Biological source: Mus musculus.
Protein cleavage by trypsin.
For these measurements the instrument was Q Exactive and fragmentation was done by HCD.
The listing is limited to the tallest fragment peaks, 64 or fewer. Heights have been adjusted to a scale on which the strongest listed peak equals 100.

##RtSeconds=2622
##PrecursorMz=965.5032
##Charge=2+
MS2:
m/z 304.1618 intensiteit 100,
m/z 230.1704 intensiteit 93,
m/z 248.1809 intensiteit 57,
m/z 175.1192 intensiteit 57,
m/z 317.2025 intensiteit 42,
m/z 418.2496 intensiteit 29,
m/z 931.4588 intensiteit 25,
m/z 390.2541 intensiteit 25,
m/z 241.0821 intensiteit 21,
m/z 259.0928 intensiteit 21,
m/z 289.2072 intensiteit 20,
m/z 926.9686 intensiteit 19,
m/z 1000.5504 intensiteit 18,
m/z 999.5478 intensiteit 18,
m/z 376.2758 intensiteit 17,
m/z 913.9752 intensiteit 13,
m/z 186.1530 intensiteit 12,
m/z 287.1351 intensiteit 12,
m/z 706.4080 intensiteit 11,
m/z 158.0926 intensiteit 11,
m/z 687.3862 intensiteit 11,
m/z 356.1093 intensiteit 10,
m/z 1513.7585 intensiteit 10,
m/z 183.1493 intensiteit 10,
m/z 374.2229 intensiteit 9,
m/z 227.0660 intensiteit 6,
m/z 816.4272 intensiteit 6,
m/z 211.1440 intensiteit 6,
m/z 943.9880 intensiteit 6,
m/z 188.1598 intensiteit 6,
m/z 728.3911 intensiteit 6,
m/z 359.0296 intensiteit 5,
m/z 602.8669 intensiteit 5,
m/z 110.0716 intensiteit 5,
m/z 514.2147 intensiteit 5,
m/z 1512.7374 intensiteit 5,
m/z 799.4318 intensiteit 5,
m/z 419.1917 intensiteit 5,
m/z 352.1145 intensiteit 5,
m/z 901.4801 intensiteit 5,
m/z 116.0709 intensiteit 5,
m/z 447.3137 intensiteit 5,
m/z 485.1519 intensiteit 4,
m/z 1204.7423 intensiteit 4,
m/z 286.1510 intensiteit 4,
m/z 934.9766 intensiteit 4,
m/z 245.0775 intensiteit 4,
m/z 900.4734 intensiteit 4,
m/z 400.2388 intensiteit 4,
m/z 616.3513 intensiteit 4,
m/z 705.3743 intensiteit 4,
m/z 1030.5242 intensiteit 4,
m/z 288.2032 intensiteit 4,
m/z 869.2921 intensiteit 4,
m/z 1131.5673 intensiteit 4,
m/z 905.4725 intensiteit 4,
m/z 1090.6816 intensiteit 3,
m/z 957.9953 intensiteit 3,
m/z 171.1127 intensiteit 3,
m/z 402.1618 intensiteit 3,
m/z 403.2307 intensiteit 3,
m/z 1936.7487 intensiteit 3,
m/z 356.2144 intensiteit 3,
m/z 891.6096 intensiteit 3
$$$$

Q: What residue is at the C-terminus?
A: Arginine (R)

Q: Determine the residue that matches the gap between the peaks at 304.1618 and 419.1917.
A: The gap equals 115.0299 and corresponds to aspartate (D), which has a residue mass of 115.0269.

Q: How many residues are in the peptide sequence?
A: Residues: 16.

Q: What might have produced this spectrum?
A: [TMT6plex]-STPTAEDVTAPLVDER
Confidence: 99%

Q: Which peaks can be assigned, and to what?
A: y1-NH3 (158.0926), y1 (175.1192), int. PL-CO (183.1493), int. PL (211.1440), int. ED-H2O (227.0660), intact tag (230.1704), int. ED (245.0775), y2-H2O (286.1510), y2-NH3 (287.1351), a1 (289.2072), y2 (304.1618), b1 (317.2025), a2 (390.2541), b2-H2O (400.2388), y3-NH3 (402.1618), b2 (418.2496), y3 (419.1917), int. PTAED (514.2147), b4 (616.3513), b5 (687.3862), y6 (728.3911), y7 (799.4318), b6 (816.4272), y8 (900.4734), b7 (931.4588), y9 (999.5478), y9 M+1 (1000.5504), b8 (1030.5242), b9 (1131.5673)